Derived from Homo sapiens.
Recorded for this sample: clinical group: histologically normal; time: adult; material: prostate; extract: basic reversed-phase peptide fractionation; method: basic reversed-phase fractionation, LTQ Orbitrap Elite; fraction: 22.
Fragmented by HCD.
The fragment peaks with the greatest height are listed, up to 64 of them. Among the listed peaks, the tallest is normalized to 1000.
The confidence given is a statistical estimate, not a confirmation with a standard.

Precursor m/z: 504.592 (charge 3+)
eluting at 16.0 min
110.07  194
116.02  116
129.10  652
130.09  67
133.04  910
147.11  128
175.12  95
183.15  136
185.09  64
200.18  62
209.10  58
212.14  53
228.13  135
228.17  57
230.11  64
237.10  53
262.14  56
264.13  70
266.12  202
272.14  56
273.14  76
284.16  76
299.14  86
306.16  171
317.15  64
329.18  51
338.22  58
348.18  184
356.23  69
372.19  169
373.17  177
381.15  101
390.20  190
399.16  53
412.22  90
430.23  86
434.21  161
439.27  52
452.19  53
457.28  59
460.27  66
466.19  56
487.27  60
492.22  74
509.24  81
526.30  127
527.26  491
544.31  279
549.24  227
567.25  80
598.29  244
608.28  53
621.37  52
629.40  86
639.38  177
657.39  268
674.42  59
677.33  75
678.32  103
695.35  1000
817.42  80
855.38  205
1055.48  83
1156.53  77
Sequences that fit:
#1 KVQTSLC(+57.02)PAHQDK - 99%
Mods: carbamidomethylation on C7 | Elemental formula: C63H106N20O21S | Theoretical neutral mass: 1510.7562 Da | Protein's organism: Homo sapiens | Precursor neutral mass: 1510.754 Da | Residues the ladder does not order: K1-V2
Marked peaks: Imm-H at 110.07, y1-18 at 129.10, y1-17 at 130.09, Imm-C(cam) at 133.04, y1 at 147.11, a2 at 200.18, internal AH at 209.10, internal VQ at 228.13, b2 at 228.17, internal QT at 230.11, y2 at 262.14, y4^2 at 264.13, internal HQ at 266.12, internal QTS-18 at 299.14, internal PAH at 306.16, internal QTS at 317.15, internal VQT at 329.18, b3-18 at 338.22, y6^2 at 348.18, b3 at 356.23, y3-18 at 372.19, y3-17 at 373.17, internal HQD at 381.15, y3 at 390.20, internal QTSL at 430.23, internal PAHQ at 434.21, b4-18 at 439.27, internal AHQD at 452.19, b4 at 457.28, internal C(+57.02)PAH at 466.19, y4-18 at 509.24, b5-18 at 526.30, y4 at 527.26, b5 at 544.31, internal PAHQD at 549.24, y5 at 598.29, a6 at 629.40, b6-18 at 639.38, b6 at 657.39, y6-18 at 677.33, y6-17 at 678.32, y6 at 695.35, b7 at 817.42, y7 at 855.38